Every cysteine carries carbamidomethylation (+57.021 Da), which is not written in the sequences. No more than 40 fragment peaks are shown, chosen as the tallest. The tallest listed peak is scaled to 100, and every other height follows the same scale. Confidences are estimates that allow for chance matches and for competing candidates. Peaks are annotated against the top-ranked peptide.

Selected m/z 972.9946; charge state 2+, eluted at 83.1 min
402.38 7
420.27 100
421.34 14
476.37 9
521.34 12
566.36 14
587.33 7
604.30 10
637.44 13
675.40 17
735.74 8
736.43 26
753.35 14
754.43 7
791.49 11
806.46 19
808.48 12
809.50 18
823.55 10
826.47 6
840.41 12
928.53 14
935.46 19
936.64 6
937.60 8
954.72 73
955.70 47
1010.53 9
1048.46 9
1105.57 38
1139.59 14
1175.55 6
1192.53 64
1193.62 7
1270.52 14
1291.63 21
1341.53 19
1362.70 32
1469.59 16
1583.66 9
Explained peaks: 476.37 is y4+; 566.36 is b7-NH3+; 587.33 is y5-NH3+; 604.30 is y5+; 637.44 is b8-NH3+ or y12-H2O++; 675.40 is y6+; 736.43 is b9-NH3+; 753.35 is b9+; 754.43 is b9+ iso1; 806.46 is y7+; 823.55 is b10-NH3+; 840.41 is b10+; 928.53 is y19-H2O++; 935.46 is y8+; 936.64 is y8+ iso1; 937.60 is y19++; 1010.53 is b12+; 1048.46 is y9+; 1105.57 is y10+; 1139.59 is b13+; 1175.55 is y11-NH3+; 1192.53 is y11+; 1193.62 is y11+ iso1; 1270.52 is b14+; 1291.63 is y12+; 1341.53 is b15+; 1362.70 is y13+; 1469.59 is b16+; 1583.66 is b17+
Match: AANLGGVAVSGLEMAQNSQK (very high)
PTMs: none; Precursor mass error: +0.6 ppm; Matched intensity: 60%; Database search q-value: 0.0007; Species: Saccharomyces cerevisiae

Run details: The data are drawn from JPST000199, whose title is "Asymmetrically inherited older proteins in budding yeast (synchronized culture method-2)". Sampled organism(s): Saccharomyces cerevisiae. The peptides come from proteins digested with trypsin. The spectra were recorded on LTQ Orbitrap. Expect fragment mass errors of up to 0.5 m/z.